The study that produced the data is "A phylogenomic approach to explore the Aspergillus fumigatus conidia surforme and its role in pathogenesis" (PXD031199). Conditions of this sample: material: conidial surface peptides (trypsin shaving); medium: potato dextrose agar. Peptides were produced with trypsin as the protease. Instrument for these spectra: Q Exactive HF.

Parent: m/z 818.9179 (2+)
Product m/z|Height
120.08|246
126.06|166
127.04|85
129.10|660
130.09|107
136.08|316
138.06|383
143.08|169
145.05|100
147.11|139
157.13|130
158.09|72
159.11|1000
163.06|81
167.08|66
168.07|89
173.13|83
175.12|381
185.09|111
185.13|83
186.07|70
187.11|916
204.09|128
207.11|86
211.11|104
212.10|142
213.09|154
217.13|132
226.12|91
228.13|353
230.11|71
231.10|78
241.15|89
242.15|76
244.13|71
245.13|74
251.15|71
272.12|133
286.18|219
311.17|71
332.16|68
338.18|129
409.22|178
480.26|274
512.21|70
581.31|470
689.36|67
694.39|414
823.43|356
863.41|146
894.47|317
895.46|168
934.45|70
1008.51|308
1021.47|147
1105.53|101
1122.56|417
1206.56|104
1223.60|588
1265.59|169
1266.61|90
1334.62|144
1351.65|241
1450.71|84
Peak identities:
y_1 175.12
y_2 338.18
y_3 409.22
y_4 480.26
y_5 581.31
y_6 694.39
y_7 823.43
y_8 894.47
y_9 1008.51
y_10 1122.56
y_11 1223.60
y_12 1351.65
y_13 1450.71
b_2 187.11
b_3 286.18
y_1-NH3 158.09
y_10-NH3 1105.53
y_11-NH3 1206.56
y_12-NH3 1334.62
a_2 159.11
int AA 143.08
int QT-H2O 212.10
int TAA-H2O 226.12
int VQ 228.13
int QT 230.11
int TAA 244.13
Imm-Y 136.08
Best candidate: SVVQTNNAELTAAYR
Match confidence: firm, 99%
Bonds covered: 13 of 14
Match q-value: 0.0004
Protein match: FAD/FMN-containing isoamyl alcohol oxidase MreA (AFUA_6G03620, Q4WD61)
Location: 418-432
Stretches of unproven order: S1-V2